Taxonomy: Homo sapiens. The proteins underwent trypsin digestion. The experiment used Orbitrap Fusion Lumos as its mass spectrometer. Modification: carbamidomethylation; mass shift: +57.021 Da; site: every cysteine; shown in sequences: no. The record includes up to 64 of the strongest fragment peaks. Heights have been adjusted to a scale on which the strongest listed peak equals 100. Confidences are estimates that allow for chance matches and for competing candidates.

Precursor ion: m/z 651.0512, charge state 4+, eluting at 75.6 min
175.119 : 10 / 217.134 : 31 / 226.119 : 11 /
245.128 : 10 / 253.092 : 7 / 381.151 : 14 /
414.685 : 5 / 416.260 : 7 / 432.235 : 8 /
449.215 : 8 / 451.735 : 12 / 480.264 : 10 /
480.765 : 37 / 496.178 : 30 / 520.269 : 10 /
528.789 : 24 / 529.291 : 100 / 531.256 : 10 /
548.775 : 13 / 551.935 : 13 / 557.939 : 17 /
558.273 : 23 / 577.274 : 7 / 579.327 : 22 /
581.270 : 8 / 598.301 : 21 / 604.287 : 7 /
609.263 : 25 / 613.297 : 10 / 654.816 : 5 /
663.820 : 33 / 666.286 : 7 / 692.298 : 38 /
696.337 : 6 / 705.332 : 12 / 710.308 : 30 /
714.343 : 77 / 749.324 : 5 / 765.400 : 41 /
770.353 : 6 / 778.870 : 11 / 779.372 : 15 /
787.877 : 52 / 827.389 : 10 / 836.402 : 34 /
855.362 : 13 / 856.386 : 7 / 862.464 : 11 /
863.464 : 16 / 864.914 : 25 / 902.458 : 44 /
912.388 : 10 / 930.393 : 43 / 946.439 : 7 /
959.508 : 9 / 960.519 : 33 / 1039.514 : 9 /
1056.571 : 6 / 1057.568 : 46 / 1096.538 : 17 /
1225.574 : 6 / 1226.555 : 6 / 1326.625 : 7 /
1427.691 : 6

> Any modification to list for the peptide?
No, none.

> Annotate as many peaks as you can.
y(1): 175.12
y(3): 416.26
y(4): 579.33
y(5): 765.40
y(6): 902.46
y(6)^2: 451.74
y(7): 1039.51
y(7)^2: 520.27
y(8): 1096.54
y(8)^2: 548.78
y(9): 1225.57
y(9)^2: 613.30
y(10): 1326.63
y(10)^2: 663.82
y(11): 1427.69
y(11)^2: 714.34
y(12)^2: 787.88
y(13)^2: 836.40
y(13)^3: 557.94
y(14)^2: 864.91
y(15)^2: 946.44
b(3): 381.15
b(4): 496.18
b(5): 609.26
b(6): 710.31
b(8): 930.39
y(9)-H2O^2: 604.29
y(10)-H2O^2: 654.82
y(11)-H2O^2: 705.33
y(12)-H2O^2: 778.87
y(12)-NH3^2: 779.37
y(13)-H2O^2: 827.39
b(6)-H2O: 692.30
b(7)-H2O: 855.36
b(8)-H2O: 912.39
a(5): 581.27
int. PF-CO: 217.13
int. PF: 245.13
int. HD: 253.09
y(13)^3 M+1: 558.27

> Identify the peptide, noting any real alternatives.
DQHDLTYGPFTTEGHHWYQLR, very strong, 99%

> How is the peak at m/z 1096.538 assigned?
Peak m/z 1096.538 -> y(8): the last 8 residues (GHHWYQLR), charge 1+.